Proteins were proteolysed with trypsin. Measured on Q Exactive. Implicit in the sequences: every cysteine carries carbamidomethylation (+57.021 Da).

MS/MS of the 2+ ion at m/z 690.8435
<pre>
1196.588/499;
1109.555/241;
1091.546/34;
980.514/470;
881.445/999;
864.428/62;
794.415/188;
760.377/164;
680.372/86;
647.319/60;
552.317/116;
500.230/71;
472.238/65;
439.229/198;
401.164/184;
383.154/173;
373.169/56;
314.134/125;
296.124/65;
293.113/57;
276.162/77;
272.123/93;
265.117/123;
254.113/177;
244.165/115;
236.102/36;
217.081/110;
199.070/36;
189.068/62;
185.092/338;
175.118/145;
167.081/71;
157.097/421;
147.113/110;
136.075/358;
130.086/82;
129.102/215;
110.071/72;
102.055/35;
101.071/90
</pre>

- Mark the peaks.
  - y(1)+ +R, 175.118
- y(2)+ +T, 276.162
- y(3)+ +Y, 439.229
- y(4)+ +I, 552.317
- y(5)+ +Q, 680.372
- y(6)+ +N, 794.415
- y(7)+ +S, 881.445
- y(8)+ +V, 980.514
- y(9)+ +E, 1109.555
- y(10)+ +S, 1196.588
- y(11)++ +P, 647.319
- b(2)+ +SP, 185.092
- b(3)+ +S, 272.123
- b(4)+ +E, 401.164
- b(5)+ +V, 500.230
- y(9)-H2O+, 1091.546
- b(2)-H2O+, 167.081
- b(3)-H2O+, 254.113
- b(4)-H2O+, 383.154
- a(2)+, 157.097
- a(4)+, 373.169
- a(5)+, 472.238
- SE-H2O internal, 199.070
- SE internal, 217.081
- YT internal, 265.117
- PSE-H2O internal, 296.124
- PSE internal, 314.134
- Q immonium, 101.071
- E immonium, 102.055
- Y immonium, 136.075

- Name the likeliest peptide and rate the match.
  1. SPSEVSNQIYTR (prob. 0.99)

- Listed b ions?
  b2, b3, b4 and b5.